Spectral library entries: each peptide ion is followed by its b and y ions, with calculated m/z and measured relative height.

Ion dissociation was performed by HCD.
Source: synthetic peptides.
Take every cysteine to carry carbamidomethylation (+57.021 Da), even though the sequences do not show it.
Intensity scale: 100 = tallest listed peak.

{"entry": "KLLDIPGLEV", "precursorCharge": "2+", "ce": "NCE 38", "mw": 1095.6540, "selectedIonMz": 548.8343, "mz_values": [118.09, 242.19, 247.13, 340.72, 355.27, 360.21, 417.23, 470.30, 514.29, 583.38, 680.43, 737.46, 850.54, 979.58], "intensity_values": [57, 7, 9, 2, 22, 2, 1, 34, 27, 69, 1, 100, 35, 9], "label": ["y1", "b2", "y2", "b6^2", "b3", "y3", "y4", "b4", "y5", "b5", "b6", "b7", "b8", "b9"]}

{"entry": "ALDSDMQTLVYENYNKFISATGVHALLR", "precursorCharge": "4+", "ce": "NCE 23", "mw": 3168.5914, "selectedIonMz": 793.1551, "mz_values": [175.12, 185.13, 288.20, 300.16, 305.20, 387.19, 472.32, 502.21, 512.80, 569.34, 609.38, 633.25, 645.01, 699.37, 708.45, 732.39, 765.47, 770.09, 803.77, 846.46, 866.52, 890.14, 902.50, 928.48, 957.49, 967.02, 995.83, 1024.59, 1048.55, 1098.08], "intensity_values": [8, 100, 3, 41, 6, 12, 2, 19, 8, 3, 3, 7, 3, 24, 3, 20, 7, 15, 28, 25, 7, 20, 5, 21, 29, 5, 91, 12, 16, 11], "label": ["y1", "b2", "y2", "b3", "y5^2", "b4", "y4", "b5", "y10^2", "y11^2", "y5", "b6", "y17^3", "y18^3", "y6", "y19^3", "y7", "y20^3", "y21^3", "y22^3", "y8", "y23^3", "y16^2", "y24^3", "y25^3", "y17^2", "y26^3", "y10", "y18^2", "y19^2"]}

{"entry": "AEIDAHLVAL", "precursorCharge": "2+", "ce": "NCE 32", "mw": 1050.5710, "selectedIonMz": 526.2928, "mz_values": [132.10, 201.09, 203.14, 314.17, 319.15, 375.69, 500.24, 552.35, 623.39, 637.29, 738.41, 750.38, 849.45, 851.50, 920.48, 980.54], "intensity_values": [63, 100, 67, 3, 7, 6, 2, 7, 8, 47, 19, 61, 51, 31, 21, 2], "label": ["y1", "b2", "y2", "b3", "b6^2", "b7^2", "b5", "y5", "y6", "b6", "y7", "b7", "b8", "y8", "b9", "y9"]}

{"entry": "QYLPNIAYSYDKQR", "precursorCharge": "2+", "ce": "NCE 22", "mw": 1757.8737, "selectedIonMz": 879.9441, "mz_values": [292.13, 303.18, 405.21, 431.27, 677.84, 729.39, 734.38, 796.39, 800.43, 959.46, 1030.50, 1143.58, 1257.62, 1328.62, 1354.68, 1467.76], "intensity_values": [43, 2, 68, 21, 100, 13, 67, 18, 8, 21, 37, 4, 4, 5, 90, 5], "label": ["b2", "y2", "b3", "y3", "y11^2", "b6", "y12^2", "y6", "b7", "y7", "y8", "y9", "y10", "b11", "y11", "y12"]}

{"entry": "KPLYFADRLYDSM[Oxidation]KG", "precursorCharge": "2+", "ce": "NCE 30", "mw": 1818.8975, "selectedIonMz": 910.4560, "mz_values": [204.13, 226.15, 339.24, 351.17, 438.20, 502.30, 553.23, 649.37, 691.86, 720.41, 735.37, 797.88, 808.89, 835.43, 872.94, 985.48, 1171.54, 1267.68, 1318.61, 1382.71], "intensity_values": [75, 64, 61, 16, 76, 60, 20, 27, 17, 14, 21, 29, 53, 44, 100, 32, 36, 19, 36, 55], "label": ["y2", "b2", "b3", "y3", "y4", "b4", "y5", "b5", "b11^2", "b6", "b12^2", "y13^2", "b13^2", "b7", "b14^2", "y8", "y10", "b10", "y11", "b11"]}

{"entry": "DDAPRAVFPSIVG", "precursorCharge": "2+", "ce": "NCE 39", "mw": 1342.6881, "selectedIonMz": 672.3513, "mz_values": [175.11, 231.06, 288.19, 302.10, 313.65, 363.18, 436.72, 472.28, 485.24, 528.76, 555.25, 626.29, 725.36, 872.43, 969.48, 1042.60, 1056.51, 1169.59], "intensity_values": [71, 18, 3, 6, 2, 4, 3, 4, 3, 1, 11, 13, 52, 100, 2, 3, 80, 22], "label": ["y2", "b2", "y3", "b3", "b6^2", "b7^2", "b8^2", "y5", "b9^2", "b10^2", "b5", "b6", "b7", "b8", "b9", "y10", "b10", "b11"]}

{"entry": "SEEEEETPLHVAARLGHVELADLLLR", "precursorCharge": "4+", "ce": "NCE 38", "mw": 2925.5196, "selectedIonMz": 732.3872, "mz_values": [175.12, 217.08, 288.20, 346.12, 401.29, 471.78, 475.17, 514.37, 589.85, 618.36, 628.37, 629.40, 666.07, 698.42, 700.44, 732.10, 752.95, 788.47, 813.52, 823.99, 873.52, 942.05, 942.56, 998.59, 1041.63, 1047.12, 1097.64, 1162.17, 1178.69, 1226.69, 1235.71, 1348.79], "intensity_values": [63, 100, 8, 18, 6, 2, 3, 77, 3, 4, 30, 14, 3, 12, 20, 6, 3, 9, 21, 74, 68, 50, 78, 17, 12, 49, 8, 5, 3, 3, 7, 4], "label": ["y1", "b2", "y2", "b3", "y3", "y8^2", "b4", "y4", "y10^2", "y11^2", "y17^3", "y5", "y18^3", "y19^3", "y6", "y20^3", "y13^2", "y14^2", "y7", "y15^2", "y16^2", "y17^2", "y8", "y18^2", "y9", "y19^2", "y20^2", "y21^2", "y10", "y22^2", "y11", "y12"]}

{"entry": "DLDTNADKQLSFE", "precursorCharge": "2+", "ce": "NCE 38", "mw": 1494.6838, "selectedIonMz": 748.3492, "mz_values": [148.06, 229.12, 295.13, 344.15, 382.16, 445.19, 495.24, 501.23, 559.24, 630.27, 745.30, 751.40, 866.43, 873.39, 937.46, 1001.45, 1051.51, 1114.54, 1152.55, 1201.57], "intensity_values": [76, 91, 100, 42, 7, 21, 4, 2, 4, 20, 6, 8, 5, 5, 5, 20, 3, 4, 2, 2], "label": ["y1", "b2", "y2", "b3", "y3", "b4", "y4", "b9^2", "b5", "b6", "b7", "y6", "y7", "b8", "y8", "b9", "y9", "b10", "y10", "b11"]}

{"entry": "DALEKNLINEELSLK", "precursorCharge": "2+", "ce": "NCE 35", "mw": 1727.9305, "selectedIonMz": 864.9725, "mz_values": [147.11, 187.07, 260.20, 300.16, 347.23, 392.71, 429.20, 449.26, 460.31, 506.28, 557.29, 570.80, 589.36, 635.32, 650.88, 671.34, 715.40, 718.40, 771.94, 784.42, 807.46, 832.44, 897.50, 945.53, 1011.55, 1058.61, 1140.59, 1172.65, 1269.63, 1300.75, 1382.72, 1429.79], "intensity_values": [69, 96, 48, 100, 95, 2, 37, 3, 54, 4, 12, 12, 32, 6, 35, 42, 8, 25, 9, 30, 10, 72, 23, 70, 8, 47, 6, 73, 7, 26, 2, 10], "label": ["y1", "b2", "y2", "b3", "y3", "b7^2", "b4", "b8^2", "y4", "b9^2", "b5", "b10^2", "y5", "b11^2", "y11^2", "b6", "y12^2", "y6", "y13^2", "b7", "y14^2", "y7", "b8", "y8", "b9", "y9", "b10", "y10", "b11", "y11", "b12", "y12"]}